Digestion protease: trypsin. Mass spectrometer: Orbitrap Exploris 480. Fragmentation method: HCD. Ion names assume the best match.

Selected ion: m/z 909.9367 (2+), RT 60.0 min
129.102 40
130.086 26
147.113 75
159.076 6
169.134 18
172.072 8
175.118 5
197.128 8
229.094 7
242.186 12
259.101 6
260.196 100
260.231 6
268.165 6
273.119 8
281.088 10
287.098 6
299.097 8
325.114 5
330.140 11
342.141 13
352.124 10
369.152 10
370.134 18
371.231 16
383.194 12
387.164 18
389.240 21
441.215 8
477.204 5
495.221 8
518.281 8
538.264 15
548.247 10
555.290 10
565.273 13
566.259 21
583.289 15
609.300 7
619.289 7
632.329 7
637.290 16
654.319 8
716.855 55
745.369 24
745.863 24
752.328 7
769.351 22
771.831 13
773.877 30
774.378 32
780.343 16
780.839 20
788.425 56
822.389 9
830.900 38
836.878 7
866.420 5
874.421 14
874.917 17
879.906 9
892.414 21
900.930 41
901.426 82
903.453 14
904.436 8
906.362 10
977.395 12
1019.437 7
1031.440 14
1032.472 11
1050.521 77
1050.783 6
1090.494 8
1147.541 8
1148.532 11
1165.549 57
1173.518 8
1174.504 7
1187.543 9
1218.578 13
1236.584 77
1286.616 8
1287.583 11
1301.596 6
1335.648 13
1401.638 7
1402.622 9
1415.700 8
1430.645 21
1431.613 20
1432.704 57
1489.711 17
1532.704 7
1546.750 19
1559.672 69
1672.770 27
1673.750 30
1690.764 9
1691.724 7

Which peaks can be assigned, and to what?
ion	m/z
y1 +K	147.113
y2 +L	260.196
y3 +E	389.240
y4 +E	518.281
y5 +N	632.329
y6 +R	788.425
y7 +D	903.453
y8 +F	1050.521
y9 +D	1165.549
y10 +A	1236.584
y11 +V	1335.648
y12 +P	1432.704
y12^2	716.855
y13 +G	1489.711
y13^2	745.369
y14 +G	1546.750
y14^2	773.877
y15^2 +N	830.900
y16^2 +S	874.421
b2 +AS	159.076
b3 +N	273.119
b4 +G	330.140
b5 +G	387.164
b7 +PV	583.289
b8 +A	654.319
b9 +D	769.351
b11 +FD	1031.440
b12 +R	1187.543
b13 +N	1301.596
b14 +E	1430.645
b15 +E	1559.672
b15^2	780.343
b16 +L	1672.770
b16^2	836.878
y1-H2O	129.102
y1-NH3	130.086
y2-H2O	242.186
y3-H2O	371.231
y9-H2O	1147.541
y9-NH3	1148.532
y10-H2O	1218.578
y15-NH3^2	822.389
b5-H2O	369.152
b5-NH3	370.134
b7-H2O	565.273
b7-NH3	566.259
b8-NH3	637.290
b9-NH3	752.328
b15-NH3^2	771.831
a7	555.290
p-H2O^2	900.930
p-NH3^2	901.426
internal-PV-CO	169.134
internal-NG	172.072
internal-PV	197.128
internal-NGG	229.094
internal-SNG	259.101
internal-PVA	268.165
internal-PVAD	383.194
y14^2+i	774.378
b15^2+i	780.839
y16^2+i	874.917

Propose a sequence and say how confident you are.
{"ASNGGPVADFDRNEELK": 0.99}

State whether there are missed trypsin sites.
Uncut after R12; total 1.

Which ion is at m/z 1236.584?
It is y10 at m/z 1236.584: the last 10 residues (ADFDRNEELK), charge 1+.

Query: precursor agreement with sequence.
The theoretical value, m/z 909.9345, yields a relative error of +2.4 ppm.

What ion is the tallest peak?
It is y2 at m/z 260.196: the last 2 residues (LK), charge 1+.